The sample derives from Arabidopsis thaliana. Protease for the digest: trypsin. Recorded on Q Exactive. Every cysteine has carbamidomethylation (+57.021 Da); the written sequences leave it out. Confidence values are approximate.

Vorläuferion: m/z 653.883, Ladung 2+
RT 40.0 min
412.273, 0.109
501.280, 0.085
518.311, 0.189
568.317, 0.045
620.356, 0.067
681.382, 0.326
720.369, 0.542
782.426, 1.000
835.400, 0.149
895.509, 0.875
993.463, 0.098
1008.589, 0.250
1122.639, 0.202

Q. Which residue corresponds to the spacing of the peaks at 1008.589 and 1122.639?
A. The gap amounts to 114.050; the matching residue is asparagine (N) at residue mass 114.043.

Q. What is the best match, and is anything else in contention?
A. LANLLTYPFVR
Confidence in the match: 99%

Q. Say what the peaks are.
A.
- 501.280: y4-NH3
- 518.311: y4
- 681.382: y5
- 782.426: y6
- 895.509: y7
- 1008.589: y8
- 1122.639: y9

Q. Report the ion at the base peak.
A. At m/z 782.426 the ion is y6, which denotes the last 6 residues (TYPFVR), charge 1+.